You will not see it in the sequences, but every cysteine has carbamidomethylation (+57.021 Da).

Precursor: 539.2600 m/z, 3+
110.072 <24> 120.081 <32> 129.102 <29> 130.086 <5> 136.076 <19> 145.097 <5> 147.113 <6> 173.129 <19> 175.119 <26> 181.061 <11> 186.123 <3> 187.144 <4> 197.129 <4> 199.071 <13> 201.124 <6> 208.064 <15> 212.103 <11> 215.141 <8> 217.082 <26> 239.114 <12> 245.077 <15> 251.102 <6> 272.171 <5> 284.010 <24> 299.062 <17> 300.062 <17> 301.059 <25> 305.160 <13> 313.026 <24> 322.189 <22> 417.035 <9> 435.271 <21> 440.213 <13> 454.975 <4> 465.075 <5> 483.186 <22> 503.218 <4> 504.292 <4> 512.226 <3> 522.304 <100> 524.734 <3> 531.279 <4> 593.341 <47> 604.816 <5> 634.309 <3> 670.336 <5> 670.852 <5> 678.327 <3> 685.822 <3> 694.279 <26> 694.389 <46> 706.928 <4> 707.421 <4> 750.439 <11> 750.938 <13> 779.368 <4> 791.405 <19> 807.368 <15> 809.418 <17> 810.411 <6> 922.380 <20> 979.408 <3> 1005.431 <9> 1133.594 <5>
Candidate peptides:
* DETHPNIDTASLFR (0.99)
Chemical formula: C69H106N20O25 | Mass error: -3.5 ppm | Matched intensity: 64% | Cleavages seen: 10 of 13 | Observed mass: 1614.758 Da | Residues whose order the peaks leave open: D1-E2, T3-H4, P5-N6
Ions assigned: y1 (175.119); y2 (322.189); y3 (435.271); y4 (522.304); y5 (593.341); y6 (694.389); y7 (809.418); y10 (1133.594); b2 (245.077); b4 (483.186); b6 (694.279); b7 (807.368); b8 (922.380); b9^2 (512.226); y2-NH3 (305.160); y4-H2O (504.292); y7-H2O (791.405); b9-H2O (1005.431); b9-H2O^2 (503.218); a2 (217.082); a7 (779.368); int. SL-CO (173.129); int. SL (201.124); int. PN (212.103); int. TH (239.114); int. PNID (440.213); H immonium (110.072); F immonium (120.081)

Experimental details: Sample species: Homo sapiens. For these spectra the fragmentation method was HCD.